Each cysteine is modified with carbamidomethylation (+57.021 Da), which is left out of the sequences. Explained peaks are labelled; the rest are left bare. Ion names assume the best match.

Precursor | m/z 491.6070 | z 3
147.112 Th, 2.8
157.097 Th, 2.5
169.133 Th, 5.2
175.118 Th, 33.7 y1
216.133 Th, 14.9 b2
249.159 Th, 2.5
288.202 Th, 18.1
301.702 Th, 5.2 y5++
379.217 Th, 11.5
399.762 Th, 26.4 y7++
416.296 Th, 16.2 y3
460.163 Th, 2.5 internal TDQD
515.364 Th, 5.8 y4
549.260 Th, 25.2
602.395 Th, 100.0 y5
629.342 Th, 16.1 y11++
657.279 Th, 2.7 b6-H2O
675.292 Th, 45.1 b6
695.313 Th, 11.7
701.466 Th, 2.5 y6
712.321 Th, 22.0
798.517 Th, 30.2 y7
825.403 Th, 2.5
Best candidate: SKTDQDPVSVLKR
Reliability: 0.99
Molecular formula: C62H109N19O22
Calculated mass: 1471.7995 Da
Cleavages seen: 7 of 12
Precursor neutral mass: 1471.799 Da

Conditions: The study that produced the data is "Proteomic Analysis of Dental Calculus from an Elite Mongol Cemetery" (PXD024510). Sample conditions: organism: Homo sapiens; material: dental calculus (archaeological); extract: SP3 protein extraction, trypsin digest. Digest: trypsin. Mass spectrometer: Q Exactive.